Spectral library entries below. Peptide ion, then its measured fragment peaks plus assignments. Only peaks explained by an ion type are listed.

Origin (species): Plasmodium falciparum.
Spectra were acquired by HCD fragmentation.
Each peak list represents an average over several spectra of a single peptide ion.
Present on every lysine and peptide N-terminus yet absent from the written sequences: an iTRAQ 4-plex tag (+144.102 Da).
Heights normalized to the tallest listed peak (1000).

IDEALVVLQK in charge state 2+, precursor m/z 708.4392
	mz 145.109 intensity 558 = intact tag
	mz 230.199 intensity 108 = a_1
	mz 245.077 intensity 65 = int. DE
	mz 258.193 intensity 116 = b_1
	mz 274.188 intensity 32 = y_1-NH3
	mz 291.215 intensity 961 = y_1
	mz 316.113 intensity 109 = int. DEA
	mz 373.220 intensity 520 = b_2
	mz 401.264 intensity 215 = y_2-H2O
	mz 402.247 intensity 477 = y_2-NH3
	mz 419.274 intensity 233 = y_2
	mz 429.198 intensity 103 = int. DEAL
	mz 474.268 intensity 104 = a_3
	mz 502.264 intensity 490 = b_3
	mz 532.358 intensity 763 = y_3
	mz 545.306 intensity 54 = a_4
	mz 573.301 intensity 1000 = b_4
	mz 631.426 intensity 666 = y_4
	mz 658.391 intensity 83 = a_5
	mz 686.384 intensity 666 = b_5
	mz 699.931 intensity 62 = prec-NH3++
	mz 730.495 intensity 340 = y_5
	mz 757.458 intensity 32 = a_6
	mz 785.453 intensity 302 = b_6
	mz 843.578 intensity 166 = y_6
	mz 884.522 intensity 122 = b_7
	mz 914.616 intensity 125 = y_7
	mz 1043.661 intensity 52 = y_8
	mz 1158.689 intensity 53 = y_9
Reliability: firm

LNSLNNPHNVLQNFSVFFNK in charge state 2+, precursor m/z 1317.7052
	mz 110.071 intensity 89 = immonium H
	mz 145.109 intensity 360 = intact tag
	mz 235.119 intensity 155 = int. PH
	mz 258.194 intensity 161 = b_1
	mz 291.215 intensity 604 = y_1
	mz 372.237 intensity 163 = b_2
	mz 405.258 intensity 664 = y_2
	mz 431.274 intensity 127 = a_3
	mz 441.258 intensity 412 = b_3-H2O
	mz 544.358 intensity 174 = a_4
	mz 552.327 intensity 695 = y_3
	mz 554.341 intensity 438 = b_4-H2O
	mz 572.354 intensity 204 = b_4
	mz 686.396 intensity 605 = b_5
	mz 699.395 intensity 789 = y_4
	mz 772.445 intensity 141 = a_6
	mz 783.413 intensity 212 = b_6-NH3
	mz 798.464 intensity 156 = y_5
	mz 800.439 intensity 1000 = b_6
	mz 885.495 intensity 291 = y_6
	mz 1006.557 intensity 72 = a_8
	mz 1032.558 intensity 146 = y_7
	mz 1034.552 intensity 158 = b_8
	mz 1146.603 intensity 183 = y_8
	mz 1148.596 intensity 193 = b_9
	mz 1247.659 intensity 177 = b_10
	mz 1309.195 intensity 274 = prec-NH3++
Reliability: firm

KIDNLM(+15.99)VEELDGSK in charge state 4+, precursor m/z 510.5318
	mz 102.056 intensity 220 = immonium E
	mz 145.062 intensity 43 = int. GS
	mz 145.109 intensity 192 = intact tag
	mz 173.057 intensity 39 = int. DG
	mz 189.628 intensity 36 = y_2++
	mz 201.125 intensity 86 = int. ID-CO
	mz 229.120 intensity 149 = int. ID
	mz 241.084 intensity 108 = int. EE-H2O
	mz 259.095 intensity 94 = int. EE
	mz 266.648 intensity 34 = y_4-H2O++
	mz 291.217 intensity 709 = y_1
	mz 323.214 intensity 191 = b_3++
	mz 358.164 intensity 40 = int. VEE
	mz 378.249 intensity 256 = y_2
	mz 380.236 intensity 583 = b_4++
	mz 417.260 intensity 74 = y_3-H2O
	mz 435.271 intensity 814 = y_3
	mz 436.779 intensity 1000 = b_5++
	mz 532.289 intensity 129 = y_4-H2O
	mz 550.299 intensity 434 = y_4
	mz 559.832 intensity 184 = b_7++
	mz 624.354 intensity 129 = b_8++
	mz 645.422 intensity 82 = b_3
	mz 663.385 intensity 63 = y_5
	mz 688.876 intensity 51 = b_9++
	mz 759.466 intensity 94 = b_4
	mz 774.417 intensity 36 = y_6-H2O
	mz 792.429 intensity 35 = y_6
	mz 872.551 intensity 100 = b_5
	mz 1019.587 intensity 56 = b_6
Reliability: firm